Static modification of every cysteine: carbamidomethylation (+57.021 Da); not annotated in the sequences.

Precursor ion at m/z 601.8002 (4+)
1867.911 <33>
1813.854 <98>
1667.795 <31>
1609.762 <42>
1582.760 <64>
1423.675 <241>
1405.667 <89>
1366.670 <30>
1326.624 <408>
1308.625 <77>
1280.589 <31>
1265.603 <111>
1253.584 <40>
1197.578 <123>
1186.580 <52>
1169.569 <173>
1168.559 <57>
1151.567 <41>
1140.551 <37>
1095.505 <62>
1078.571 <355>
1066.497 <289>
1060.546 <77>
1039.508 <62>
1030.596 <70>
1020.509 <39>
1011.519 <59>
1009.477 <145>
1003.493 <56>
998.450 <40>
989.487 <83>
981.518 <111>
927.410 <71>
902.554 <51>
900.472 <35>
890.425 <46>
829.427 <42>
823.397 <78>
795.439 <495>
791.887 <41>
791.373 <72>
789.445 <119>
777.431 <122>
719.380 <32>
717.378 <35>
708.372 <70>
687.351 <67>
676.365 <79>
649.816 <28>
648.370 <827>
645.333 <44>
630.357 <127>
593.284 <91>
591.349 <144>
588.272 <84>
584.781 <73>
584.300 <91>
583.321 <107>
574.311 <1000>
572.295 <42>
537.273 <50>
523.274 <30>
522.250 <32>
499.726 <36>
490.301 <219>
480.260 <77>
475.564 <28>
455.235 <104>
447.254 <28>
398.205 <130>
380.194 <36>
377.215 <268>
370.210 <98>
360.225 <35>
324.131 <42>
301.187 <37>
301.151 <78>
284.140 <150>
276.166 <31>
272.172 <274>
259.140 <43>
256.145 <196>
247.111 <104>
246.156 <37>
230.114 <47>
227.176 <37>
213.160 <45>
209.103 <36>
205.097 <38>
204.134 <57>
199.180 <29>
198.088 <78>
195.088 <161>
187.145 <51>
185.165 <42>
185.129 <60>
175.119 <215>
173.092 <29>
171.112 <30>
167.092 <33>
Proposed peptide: GTGIAHSIHEGHEPWFGTLTTR
Estimated confidence: 99%
Modified residues: none | Elemental formula: C107H158N32O32 | Precursor mass error: -0.1 ppm | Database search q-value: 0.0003 | Organism: Streptomyces rimosus
Annotation: y1 = 175.119 | y2 = 276.166 | y3 = 377.215 | y4 = 490.301 | y5 = 591.349 | y6 = 648.370 | y7 = 795.439 | y8 = 981.518 | y9 = 1078.571 | y14 = 1667.795 | y16 = 1867.911 | b10 = 1003.493 | b12 = 1197.578 | b13 = 1326.624 | b14 = 1423.675 | b15 = 1609.762 | b17 = 1813.854 | y2-NH3 = 259.140 | y6-H2O = 630.357 | y7-H2O = 777.431 | b3-H2O = 198.088 | b8-H2O = 719.380 | b14-H2O = 1405.667 | int(GH-CO) = 167.092 | int(GI) = 171.112 | int(IA) = 185.129 | int(GH) = 195.088 | int(FG) = 205.097 | int(AH) = 209.103 | int(PW-CO) = 256.145 | int(PW) = 284.140 | int(HEG) = 324.131 | int(IHE) = 380.194

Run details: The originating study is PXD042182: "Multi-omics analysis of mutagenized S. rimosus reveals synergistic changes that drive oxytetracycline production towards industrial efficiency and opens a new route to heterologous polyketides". Organism of origin: Streptomyces rimosus subsp. rimosus. Experimental condition: material: cells. Enzyme used for proteolysis: trypsin. Instrument: Q Exactive HF. Fragment peaks have been charge-reduced to 1+ wherever their charge could be determined.